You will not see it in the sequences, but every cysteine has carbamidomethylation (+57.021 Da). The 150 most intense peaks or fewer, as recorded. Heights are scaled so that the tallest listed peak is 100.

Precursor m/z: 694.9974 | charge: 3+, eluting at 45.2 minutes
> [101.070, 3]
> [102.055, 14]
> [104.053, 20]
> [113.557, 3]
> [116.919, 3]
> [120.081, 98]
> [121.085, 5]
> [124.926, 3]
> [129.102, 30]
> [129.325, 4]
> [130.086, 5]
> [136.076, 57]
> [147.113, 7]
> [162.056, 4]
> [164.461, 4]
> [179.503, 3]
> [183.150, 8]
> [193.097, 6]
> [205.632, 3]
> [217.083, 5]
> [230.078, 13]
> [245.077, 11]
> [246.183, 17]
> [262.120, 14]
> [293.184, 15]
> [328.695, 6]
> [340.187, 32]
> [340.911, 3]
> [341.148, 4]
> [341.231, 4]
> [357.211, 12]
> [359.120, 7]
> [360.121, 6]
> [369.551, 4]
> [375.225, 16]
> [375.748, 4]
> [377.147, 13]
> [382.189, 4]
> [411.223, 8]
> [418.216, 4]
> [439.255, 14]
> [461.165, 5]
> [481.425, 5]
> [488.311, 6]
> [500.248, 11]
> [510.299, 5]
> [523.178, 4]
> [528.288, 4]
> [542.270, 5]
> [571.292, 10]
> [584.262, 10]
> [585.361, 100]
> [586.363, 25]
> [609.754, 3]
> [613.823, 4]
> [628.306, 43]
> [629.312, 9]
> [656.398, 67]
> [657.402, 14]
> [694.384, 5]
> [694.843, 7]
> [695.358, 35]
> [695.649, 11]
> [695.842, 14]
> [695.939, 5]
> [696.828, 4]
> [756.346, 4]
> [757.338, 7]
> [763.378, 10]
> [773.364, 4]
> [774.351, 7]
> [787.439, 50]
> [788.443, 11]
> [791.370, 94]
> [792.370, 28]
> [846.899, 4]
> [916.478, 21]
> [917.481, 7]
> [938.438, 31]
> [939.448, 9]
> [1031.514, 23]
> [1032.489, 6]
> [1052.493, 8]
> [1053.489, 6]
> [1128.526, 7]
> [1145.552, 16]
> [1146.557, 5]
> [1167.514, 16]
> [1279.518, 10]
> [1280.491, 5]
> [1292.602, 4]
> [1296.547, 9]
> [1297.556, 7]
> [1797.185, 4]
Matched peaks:
| m/z | ion |
|---|---|
| 147.11 | y1 |
| 246.18 | y2 |
| 375.23 | y3 |
| 488.31 | y4 |
| 585.36 | y5 |
| 293.18 | y5++ |
| 656.40 | y6 |
| 787.44 | y7 |
| 916.48 | y8 |
| 1031.51 | y9 |
| 1145.55 | y10 |
| 1292.60 | y11 |
| 500.25 | b5 |
| 571.29 | b6 |
| 628.31 | b7 |
| 791.37 | b8 |
| 938.44 | b9 |
| 1052.49 | b10 |
| 1167.51 | b11 |
| 584.26 | b11++ |
| 1296.55 | b12 |
| 129.10 | y1-H2O |
| 130.09 | y1-NH3 |
| 357.21 | y3-H2O |
| 1128.53 | y10-NH3 |
| 773.36 | b8-H2O |
| 774.35 | b8-NH3 |
| 1279.52 | b12-NH3 |
| 763.38 | a8 |
| 217.08 | internal DE-CO |
| 230.08 | internal ND |
| 245.08 | internal DE |
| 262.12 | internal FN |
| 340.19 | internal PIE |
| 359.12 | internal NDE |
| 377.15 | internal FND |
| 411.22 | internal APIE |
| 439.26 | internal PIEV |
| 102.06 | E immonium |
| 104.05 | M immonium |
| 120.08 | F immonium |
| 136.08 | Y immonium |
| 121.09 | F immonium M+1 |
| 586.36 | y5 M+1 |
| 629.31 | b7 M+1 |
| 657.40 | y6 M+1 |
| 788.44 | y7 M+1 |
| 792.37 | b8 M+1 |
| 917.48 | y8 M+1 |
| 939.45 | b9 M+1 |
| 1053.49 | b10 M+1 |
| 1146.56 | y10 M+1 |
| 1297.56 | b12 M+1 |
Leading candidate: KAANDAGYFNDEMAPIEVK [99%]
Modifications: none | Precursor error: -1.2 ppm | Bonds covered: 14 of 18 | Source protein: 3-ketoacyl-CoA thiolase, mitochondrial (ACAA2, P42765) | Protein positions: 191-209 | Precursor neutral mass: 2081.970 Da | Order not shown by the fragments: K1-D5

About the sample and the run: The sample was sourced from Homo sapiens. Precursor fragmentation: HCD.